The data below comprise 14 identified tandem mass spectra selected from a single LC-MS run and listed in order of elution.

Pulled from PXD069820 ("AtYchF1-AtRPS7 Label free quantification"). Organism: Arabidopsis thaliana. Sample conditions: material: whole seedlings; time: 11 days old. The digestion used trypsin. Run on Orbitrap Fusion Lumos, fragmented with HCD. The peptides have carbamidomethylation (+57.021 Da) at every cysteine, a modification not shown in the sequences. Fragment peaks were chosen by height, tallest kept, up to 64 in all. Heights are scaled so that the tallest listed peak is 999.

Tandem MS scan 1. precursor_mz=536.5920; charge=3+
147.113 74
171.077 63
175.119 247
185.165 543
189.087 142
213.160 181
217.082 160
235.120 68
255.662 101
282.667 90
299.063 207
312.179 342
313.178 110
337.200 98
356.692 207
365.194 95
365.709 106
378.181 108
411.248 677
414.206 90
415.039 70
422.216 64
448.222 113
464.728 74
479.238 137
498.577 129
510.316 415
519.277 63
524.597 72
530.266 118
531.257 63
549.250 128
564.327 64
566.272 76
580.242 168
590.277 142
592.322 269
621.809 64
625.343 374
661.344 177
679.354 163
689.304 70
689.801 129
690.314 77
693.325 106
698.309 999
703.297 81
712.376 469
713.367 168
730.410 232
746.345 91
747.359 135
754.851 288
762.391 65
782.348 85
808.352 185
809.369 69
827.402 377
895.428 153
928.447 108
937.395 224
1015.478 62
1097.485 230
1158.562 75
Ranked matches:
1. VLSENKEDLSDCAK, firm, 99%
Matched intensity: 29%
Fragment assignments:
y1: 147.113
a2: 185.165
b2: 213.160
y3: 378.181
y5: 580.242
y10^2+: 590.277
y12-18^2+: 689.304
y12-17^2+: 689.801
y6: 693.325
y12^2+: 698.309
y13^2+: 754.851
y7: 808.352
y8: 937.395
Probable co-eluting peptide: IGGHGGLSTDSDVVHR [z=3] - y1 175.119, y2 312.179, b4 365.194, y3 411.248, b5 422.216, b6 479.238, y4 510.316, b7 592.322, y5 625.343, b8 679.354, y6 712.376, y7 827.402, b10 895.428, y8 928.447, y9 1015.478, b12 1097.485

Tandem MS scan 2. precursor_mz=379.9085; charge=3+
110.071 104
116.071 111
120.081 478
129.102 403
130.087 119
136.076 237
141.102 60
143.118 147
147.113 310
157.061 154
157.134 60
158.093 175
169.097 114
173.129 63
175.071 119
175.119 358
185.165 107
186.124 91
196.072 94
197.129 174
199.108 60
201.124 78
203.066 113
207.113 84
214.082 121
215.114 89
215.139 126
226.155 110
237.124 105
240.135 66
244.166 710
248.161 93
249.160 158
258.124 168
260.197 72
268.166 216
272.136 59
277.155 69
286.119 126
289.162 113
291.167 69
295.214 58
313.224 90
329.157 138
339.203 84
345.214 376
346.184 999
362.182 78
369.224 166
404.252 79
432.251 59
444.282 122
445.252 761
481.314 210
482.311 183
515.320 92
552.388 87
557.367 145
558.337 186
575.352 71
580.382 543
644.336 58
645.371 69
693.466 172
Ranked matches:
1. KLAPAVIVGGGR, firm, 99%
Matched intensity: 41%
Fragment assignments:
y1-17: 158.093
y1: 175.119
b4-17^2+: 197.129
y2-17: 215.114
internal APA: 240.135
internal PAV: 268.166
y3-17: 272.136
y3: 289.162
b3-18: 295.214
b3: 313.224
y4-17: 329.157
internal APAV: 339.203
y4: 346.184
y5: 445.252
b5: 481.314
a6: 552.388
y6: 558.337
b6: 580.382
b7: 693.466

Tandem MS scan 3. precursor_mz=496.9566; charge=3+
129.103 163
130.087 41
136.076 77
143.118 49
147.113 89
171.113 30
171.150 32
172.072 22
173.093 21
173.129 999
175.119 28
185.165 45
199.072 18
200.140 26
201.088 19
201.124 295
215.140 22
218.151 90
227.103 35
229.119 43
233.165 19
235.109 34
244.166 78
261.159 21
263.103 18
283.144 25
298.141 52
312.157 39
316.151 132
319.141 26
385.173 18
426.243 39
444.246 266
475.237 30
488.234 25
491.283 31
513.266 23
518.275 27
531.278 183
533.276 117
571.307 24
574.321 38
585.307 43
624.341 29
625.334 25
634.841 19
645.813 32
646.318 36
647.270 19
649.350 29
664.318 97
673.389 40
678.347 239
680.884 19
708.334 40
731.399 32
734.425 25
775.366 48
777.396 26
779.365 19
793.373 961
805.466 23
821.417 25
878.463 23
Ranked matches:
1. KIDVDIATHIHVK, good, 90%
Matched intensity: 8%
Fragment assignments:
y1-18: 129.103
y1-17: 130.087
y1: 147.113
parent-17^3+: 491.283
b5: 571.307
y11^2+: 624.341
y12^2+: 680.884
y6: 734.425
y7: 805.466
Probable co-eluting peptide: SLDFSPEAK [z=2] - b2 201.124, y2 218.151, b3 316.151, y4 444.246, y5 531.278, y6 678.347, y7 793.373

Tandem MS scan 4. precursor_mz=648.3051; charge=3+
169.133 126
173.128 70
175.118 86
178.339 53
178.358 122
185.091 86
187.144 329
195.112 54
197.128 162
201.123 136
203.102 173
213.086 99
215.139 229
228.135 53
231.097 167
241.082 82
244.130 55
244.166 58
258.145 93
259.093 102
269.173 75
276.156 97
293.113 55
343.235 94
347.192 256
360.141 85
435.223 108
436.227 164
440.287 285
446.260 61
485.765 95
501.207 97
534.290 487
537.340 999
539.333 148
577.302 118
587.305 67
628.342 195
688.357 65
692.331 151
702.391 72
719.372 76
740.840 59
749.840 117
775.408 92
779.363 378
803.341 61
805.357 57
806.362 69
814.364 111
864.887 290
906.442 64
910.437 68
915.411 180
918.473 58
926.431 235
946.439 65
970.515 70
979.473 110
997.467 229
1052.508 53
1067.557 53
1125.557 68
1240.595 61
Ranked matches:
1. LTTEEEDKAFSDMVAEK, firm, 99%
Matched intensity: 39%
Fragment assignments:
a2: 187.144
b2-18: 197.128
b2: 215.139
y2-18: 258.145
y2: 276.156
y3: 347.192
internal TEE: 360.141
y4: 446.260
y5: 577.302
y6: 692.331
y13-18^2+: 740.840
y13^2+: 749.840
y7: 779.363
y14-18^2+: 805.357
y14^2+: 814.364
y15^2+: 864.887
y16^2+: 915.411
y8: 926.431
b8: 946.439
y9: 997.467
y10: 1125.557
y11: 1240.595

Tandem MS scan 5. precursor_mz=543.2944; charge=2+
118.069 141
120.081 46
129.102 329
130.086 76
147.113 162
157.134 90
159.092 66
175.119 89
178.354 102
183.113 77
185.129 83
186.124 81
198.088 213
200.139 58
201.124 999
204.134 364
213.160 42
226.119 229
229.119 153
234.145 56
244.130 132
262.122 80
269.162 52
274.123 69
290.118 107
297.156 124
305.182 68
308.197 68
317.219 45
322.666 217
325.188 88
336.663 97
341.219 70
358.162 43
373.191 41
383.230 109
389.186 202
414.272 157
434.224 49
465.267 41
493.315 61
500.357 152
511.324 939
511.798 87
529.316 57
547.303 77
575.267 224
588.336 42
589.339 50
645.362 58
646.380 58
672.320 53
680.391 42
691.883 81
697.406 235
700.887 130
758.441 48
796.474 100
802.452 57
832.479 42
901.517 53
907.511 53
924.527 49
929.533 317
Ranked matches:
1. KGAIQFFM(+15.99)K, good, 90%
Matched intensity: 9%
Fragment assignments:
immonium F: 120.081
y1-18: 129.102
y1-17: 130.086
y1: 147.113
b2: 186.124
b6: 645.362

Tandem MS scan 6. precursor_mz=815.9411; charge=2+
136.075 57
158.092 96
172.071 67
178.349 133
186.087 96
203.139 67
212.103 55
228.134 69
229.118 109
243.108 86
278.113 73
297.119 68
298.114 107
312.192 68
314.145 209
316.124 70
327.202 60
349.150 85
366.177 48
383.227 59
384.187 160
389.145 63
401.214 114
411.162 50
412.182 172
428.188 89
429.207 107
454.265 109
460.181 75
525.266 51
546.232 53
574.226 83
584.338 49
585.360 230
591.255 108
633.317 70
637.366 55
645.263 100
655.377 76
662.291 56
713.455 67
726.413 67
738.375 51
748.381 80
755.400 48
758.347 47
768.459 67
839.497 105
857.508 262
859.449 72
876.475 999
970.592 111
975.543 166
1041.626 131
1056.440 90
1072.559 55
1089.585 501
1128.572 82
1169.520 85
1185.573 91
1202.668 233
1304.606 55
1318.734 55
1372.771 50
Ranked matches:
1. NGSGLINVPMTFRPK, firm, 99%
Matched intensity: 42%
Fragment assignments:
b2: 172.071
b4-18: 298.114
b4: 316.124
internal INV: 327.202
a5: 401.214
b5-17: 412.182
b5: 429.207
b6-17: 525.266
internal PMTFR: 633.317
b8-17: 738.375
b8: 755.400
y7-17: 859.449
y7: 876.475
y8: 975.543
y9-17: 1072.559
y9: 1089.585
y10: 1202.668
y12: 1372.771

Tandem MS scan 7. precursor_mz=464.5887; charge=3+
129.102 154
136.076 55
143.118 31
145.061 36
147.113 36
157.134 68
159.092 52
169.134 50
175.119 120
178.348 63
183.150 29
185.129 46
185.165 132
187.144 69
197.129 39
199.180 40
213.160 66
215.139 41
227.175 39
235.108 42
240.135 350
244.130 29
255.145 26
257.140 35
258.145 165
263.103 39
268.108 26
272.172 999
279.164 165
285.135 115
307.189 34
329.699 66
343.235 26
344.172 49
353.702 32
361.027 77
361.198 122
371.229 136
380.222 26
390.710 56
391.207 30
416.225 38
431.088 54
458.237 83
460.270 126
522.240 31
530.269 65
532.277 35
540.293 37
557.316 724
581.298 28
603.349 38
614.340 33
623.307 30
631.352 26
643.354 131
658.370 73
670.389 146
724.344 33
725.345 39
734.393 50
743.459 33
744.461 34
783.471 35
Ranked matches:
1. VLKDFMTPVWR, firm, 99%
Matched intensity: 33%
From protein: Protein transport protein SEC13 homolog B (SEC13B, O64740)
Fragment assignments:
immonium W: 159.092
y1: 175.119
a2: 185.165
b2: 213.160
y4^2+: 279.164
y2-17: 344.172
y2: 361.198
b8-17^2+: 458.237
y3: 460.270
internal KDFM: 522.240
y4-17: 540.293
y4: 557.316
y9-18^2+: 581.298
b5: 603.349
y5: 658.370
b6: 734.393

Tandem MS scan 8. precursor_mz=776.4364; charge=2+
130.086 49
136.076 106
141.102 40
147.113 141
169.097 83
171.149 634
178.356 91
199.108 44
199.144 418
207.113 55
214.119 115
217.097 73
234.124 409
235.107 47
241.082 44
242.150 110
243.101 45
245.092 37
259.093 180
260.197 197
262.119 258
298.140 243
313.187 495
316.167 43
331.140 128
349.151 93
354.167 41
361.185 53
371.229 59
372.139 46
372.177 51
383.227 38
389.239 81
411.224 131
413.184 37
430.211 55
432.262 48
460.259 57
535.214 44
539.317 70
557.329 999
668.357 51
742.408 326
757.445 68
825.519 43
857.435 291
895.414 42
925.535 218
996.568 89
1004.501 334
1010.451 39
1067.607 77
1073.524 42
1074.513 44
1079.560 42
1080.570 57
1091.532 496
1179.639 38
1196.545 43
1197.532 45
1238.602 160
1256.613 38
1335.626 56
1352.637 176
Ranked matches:
1. EEILAAPAPIVAETK, good, 90%
Matched intensity: 11%
From protein: Patellin-2 (PATL2, Q56ZI2)
Fragment assignments:
y1-17: 130.086
y1: 147.113
b2-18: 241.082
b2: 259.093
b3-18: 354.167
b3: 372.177
y7: 757.445
y9: 925.535
y10: 996.568
y11: 1067.607
Probable co-eluting peptide: VVNFSFDGQPAELK [z=2] - b2 199.144, y2 260.197, b3 313.187, y3 389.239, b4 460.259, y5 557.329, y7 742.408, y8 857.435, y9 1004.501, y10 1091.532, y11 1238.602

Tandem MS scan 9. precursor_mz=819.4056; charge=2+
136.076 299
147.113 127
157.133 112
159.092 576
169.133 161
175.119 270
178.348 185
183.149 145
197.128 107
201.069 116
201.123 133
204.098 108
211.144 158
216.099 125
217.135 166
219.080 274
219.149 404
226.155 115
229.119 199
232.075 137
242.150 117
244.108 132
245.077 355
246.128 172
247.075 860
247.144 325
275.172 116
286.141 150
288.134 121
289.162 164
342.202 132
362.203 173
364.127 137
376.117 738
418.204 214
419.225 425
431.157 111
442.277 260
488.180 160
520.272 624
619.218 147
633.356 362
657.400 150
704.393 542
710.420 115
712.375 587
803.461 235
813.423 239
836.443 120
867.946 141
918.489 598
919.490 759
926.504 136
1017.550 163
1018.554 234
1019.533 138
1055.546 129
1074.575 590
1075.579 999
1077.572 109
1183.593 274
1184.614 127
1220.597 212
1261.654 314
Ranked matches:
1. ARDLYEILMDENR, good, 90%
Matched intensity: 7%
Fragment assignments:
immonium Y: 136.076
y1: 175.119
y2: 289.162
y3: 418.204
b10: 1220.597
Probable co-eluting peptide: MDEWGVDVALTGSQK [z=2] - y1 147.113, b2 247.075, y2 275.172, y3 362.203, b3 376.117, y4 419.225, y5 520.272, b5 619.218, y6 633.356, y7 704.393, y8 803.461, y9 918.489, y11 1074.575

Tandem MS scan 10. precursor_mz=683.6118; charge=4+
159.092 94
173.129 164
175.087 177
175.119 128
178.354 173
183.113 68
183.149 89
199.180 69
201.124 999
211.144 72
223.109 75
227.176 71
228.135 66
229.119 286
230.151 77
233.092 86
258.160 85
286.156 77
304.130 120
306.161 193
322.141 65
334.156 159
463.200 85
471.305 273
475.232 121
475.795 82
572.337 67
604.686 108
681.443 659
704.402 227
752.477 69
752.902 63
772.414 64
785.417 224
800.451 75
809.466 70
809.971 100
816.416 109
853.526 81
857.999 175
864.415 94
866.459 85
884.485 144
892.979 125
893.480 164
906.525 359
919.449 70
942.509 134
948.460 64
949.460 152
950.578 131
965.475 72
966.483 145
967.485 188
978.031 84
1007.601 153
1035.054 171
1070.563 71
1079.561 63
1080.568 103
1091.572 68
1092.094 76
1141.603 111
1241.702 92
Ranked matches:
1. DIYSALNAVSGHYVSFGPTAPIPAKR, firm, 99%
Matched intensity: 43%
Fragment assignments:
y1: 175.119
a2: 201.124
b2: 229.119
internal YSA-18: 304.130
internal YSA: 322.141
y4: 471.305
y9^2+: 475.795
y6: 681.443
y7: 752.477
y8: 853.526
y17^2+: 892.979
y17^2+ M+1: 893.480
y18^2+: 942.509
y9: 950.578
y19^2+: 978.031
y10: 1007.601
y20^2+: 1035.054
y12: 1241.702

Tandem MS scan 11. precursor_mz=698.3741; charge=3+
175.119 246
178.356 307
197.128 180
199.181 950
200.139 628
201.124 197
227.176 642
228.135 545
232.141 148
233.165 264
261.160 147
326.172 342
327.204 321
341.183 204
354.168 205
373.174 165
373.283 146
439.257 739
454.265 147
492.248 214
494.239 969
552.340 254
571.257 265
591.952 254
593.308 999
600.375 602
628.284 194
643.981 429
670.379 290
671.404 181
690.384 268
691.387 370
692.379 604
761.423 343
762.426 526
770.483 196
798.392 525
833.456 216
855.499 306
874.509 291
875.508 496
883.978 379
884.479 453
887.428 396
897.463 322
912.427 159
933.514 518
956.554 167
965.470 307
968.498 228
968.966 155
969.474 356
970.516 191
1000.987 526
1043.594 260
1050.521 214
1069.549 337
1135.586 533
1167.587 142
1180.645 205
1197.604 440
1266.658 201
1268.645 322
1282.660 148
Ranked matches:
1. NLVSLINAAGATAVGLSGHDGR, firm, 99%
Matched intensity: 28%
Fragment assignments:
y1: 175.119
a2: 200.139
b2: 228.135
y2: 232.141
b3: 327.204
y6: 628.284
parent-18^3+: 692.379
y8: 798.392
y19^2+: 883.978
y19^2+ M+1: 884.479
y9: 897.463
y20^2+: 933.514
y10: 968.498
y11: 1069.549
y13: 1197.604
y14: 1268.645

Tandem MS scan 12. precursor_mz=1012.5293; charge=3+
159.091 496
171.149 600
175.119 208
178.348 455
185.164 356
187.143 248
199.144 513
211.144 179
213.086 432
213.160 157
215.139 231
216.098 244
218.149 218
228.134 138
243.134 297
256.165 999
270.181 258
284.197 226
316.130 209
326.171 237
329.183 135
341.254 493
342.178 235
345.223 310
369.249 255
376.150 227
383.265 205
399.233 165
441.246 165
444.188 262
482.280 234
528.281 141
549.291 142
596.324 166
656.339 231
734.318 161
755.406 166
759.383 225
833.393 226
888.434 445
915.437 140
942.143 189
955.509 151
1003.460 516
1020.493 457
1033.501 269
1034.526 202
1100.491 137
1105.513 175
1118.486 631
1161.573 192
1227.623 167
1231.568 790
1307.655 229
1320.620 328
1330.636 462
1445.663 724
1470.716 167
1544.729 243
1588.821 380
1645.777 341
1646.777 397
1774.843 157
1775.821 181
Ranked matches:
1. LVWEQVLKPLYGMTTDKTVVEEEEAK, good, 90%
Matched intensity: 16%
Fragment assignments:
immonium W: 159.091
a2: 185.164
b2: 213.160
y2: 218.149
y3-18: 329.183
b4: 528.281
b5: 656.339
y6: 734.318
b6: 755.406
y7: 833.393
y18^2+: 1020.493
y9: 1033.501

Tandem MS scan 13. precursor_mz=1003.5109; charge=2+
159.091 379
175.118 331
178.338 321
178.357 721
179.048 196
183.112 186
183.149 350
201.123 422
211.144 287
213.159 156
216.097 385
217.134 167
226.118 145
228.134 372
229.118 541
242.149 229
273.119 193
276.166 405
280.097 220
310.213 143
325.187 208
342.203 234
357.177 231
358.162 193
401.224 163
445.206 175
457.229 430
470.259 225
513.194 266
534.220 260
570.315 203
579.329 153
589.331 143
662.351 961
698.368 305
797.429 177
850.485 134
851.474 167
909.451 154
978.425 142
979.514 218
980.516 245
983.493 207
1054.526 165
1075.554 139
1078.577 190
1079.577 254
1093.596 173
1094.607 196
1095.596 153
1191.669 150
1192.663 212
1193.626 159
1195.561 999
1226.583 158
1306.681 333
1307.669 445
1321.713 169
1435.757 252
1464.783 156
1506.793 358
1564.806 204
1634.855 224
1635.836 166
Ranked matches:
1. VELDIQIPSAYDPFAEAK, good, 90%
Matched intensity: 30%
From protein: AT5g54940/MBG8_21 (MBG8.21, Q9FFT6)
Fragment assignments:
a2: 201.123
b2: 229.118
b3: 342.203
internal DIQ: 357.177
internal ELD: 358.162
internal PFAE: 445.206
b4: 457.229
internal LDIQ: 470.259
internal PSAYD: 534.220
b5: 570.315
y6: 662.351
b6: 698.368
y11: 1195.561

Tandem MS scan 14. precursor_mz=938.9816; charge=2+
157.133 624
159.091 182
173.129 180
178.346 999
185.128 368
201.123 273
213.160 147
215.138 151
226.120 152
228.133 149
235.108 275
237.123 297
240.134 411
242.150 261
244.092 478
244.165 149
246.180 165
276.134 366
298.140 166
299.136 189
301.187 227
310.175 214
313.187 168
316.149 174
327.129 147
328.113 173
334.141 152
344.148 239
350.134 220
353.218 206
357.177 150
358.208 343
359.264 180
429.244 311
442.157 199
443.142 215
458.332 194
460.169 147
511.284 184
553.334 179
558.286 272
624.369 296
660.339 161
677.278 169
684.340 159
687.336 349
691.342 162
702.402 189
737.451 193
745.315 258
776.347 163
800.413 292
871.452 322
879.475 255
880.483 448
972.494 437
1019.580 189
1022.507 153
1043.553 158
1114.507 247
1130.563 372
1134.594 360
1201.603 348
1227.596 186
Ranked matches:
1. AIQDTDVDAFVEDVLVK, firm, 99%
Matched intensity: 15%
Fragment assignments:
a2: 157.133
b2: 185.128
y2: 246.180
b3: 313.187
y3: 359.264
y4: 458.332
y6: 702.402
y9: 1019.580
y10: 1134.594